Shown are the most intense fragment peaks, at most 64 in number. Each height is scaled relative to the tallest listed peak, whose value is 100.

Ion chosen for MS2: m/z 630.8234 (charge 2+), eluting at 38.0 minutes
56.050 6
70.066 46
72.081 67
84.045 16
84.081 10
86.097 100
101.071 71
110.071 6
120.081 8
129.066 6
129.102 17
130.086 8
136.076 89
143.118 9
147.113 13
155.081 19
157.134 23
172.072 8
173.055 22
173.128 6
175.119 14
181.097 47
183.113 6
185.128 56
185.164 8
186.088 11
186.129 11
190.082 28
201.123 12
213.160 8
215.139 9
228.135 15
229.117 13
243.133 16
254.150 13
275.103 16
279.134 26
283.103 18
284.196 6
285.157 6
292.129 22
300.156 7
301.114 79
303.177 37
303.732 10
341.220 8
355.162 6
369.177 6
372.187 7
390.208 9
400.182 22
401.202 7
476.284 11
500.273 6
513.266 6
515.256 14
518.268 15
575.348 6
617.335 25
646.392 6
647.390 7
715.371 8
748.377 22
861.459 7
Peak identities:
imm. V: 72.081
imm. Q-NH3: 84.045
imm. L/I: 86.097
imm. Q: 101.071
b2: 173.055
y1: 175.119
b3-H2O: 283.103
int(GQV): 285.157
b3: 301.114
int(QVL): 341.220
a4: 372.187
y3: 390.208
b4: 400.182
b5: 513.266
y4: 518.268
y5: 617.335
y6: 748.377
y7: 861.459
Interpretation: DGQVLMVQNTR
Probability correct: 99%
Competing matches: nothing close
Theoretical neutral mass: 1259.6292 Da; Precursor mass error: +2.4 ppm; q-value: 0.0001; From protein: Phosphoglycerate kinase (pgk, A0A3F3H4C0); Location: 109-119; Order not shown by the fragments: D1-G2, N9-T10

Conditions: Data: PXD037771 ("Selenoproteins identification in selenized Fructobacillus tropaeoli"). Species of origin: Fructobacillus tropaeoli. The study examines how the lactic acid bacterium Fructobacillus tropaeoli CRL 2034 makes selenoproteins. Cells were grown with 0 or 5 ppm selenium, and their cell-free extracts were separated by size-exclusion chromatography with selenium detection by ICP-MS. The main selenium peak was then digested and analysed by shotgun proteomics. Proteolysis was carried out with trypsin. Instrument = Q Exactive HF; fragmentation = HCD.